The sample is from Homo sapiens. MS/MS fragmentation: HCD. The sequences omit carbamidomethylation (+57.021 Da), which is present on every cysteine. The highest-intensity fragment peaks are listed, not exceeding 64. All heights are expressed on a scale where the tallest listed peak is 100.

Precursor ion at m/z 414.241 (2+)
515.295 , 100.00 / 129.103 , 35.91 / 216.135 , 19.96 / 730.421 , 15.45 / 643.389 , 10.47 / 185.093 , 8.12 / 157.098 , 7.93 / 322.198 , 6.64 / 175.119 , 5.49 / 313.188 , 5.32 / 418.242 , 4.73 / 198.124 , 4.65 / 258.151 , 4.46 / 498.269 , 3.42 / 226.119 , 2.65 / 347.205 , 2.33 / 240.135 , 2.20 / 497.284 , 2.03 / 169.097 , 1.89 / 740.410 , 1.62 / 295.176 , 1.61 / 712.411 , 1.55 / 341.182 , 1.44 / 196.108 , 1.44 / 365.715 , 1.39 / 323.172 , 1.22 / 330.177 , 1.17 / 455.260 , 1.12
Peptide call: PSKPAATR
Est. probability: 99%
Formula: C35H62N12O11
Calculated mass: 826.4661 Da
Intensity explained: 83%
Cleavages seen: 6 of 7
Protein match: Ataxin-1 (ATXN1, P54253)
Location: 763-770
Marked peaks: 157.098 = a2, 169.097 = int PA, 175.119 = y1, 185.093 = b2, 198.124 = int SK-H2O, 216.135 = int SK, 240.135 = int PAA, 258.151 = y5 2+, 295.176 = b3-H2O, 313.188 = b3, 322.198 = y6 2+, 330.177 = y3-NH3, 341.182 = int PAAT, 347.205 = y3, 365.715 = y7 2+, 418.242 = y4, 497.284 = y5-H2O, 498.269 = y5-NH3, 515.295 = y5, 643.389 = y6, 712.411 = y7-H2O, 730.421 = y7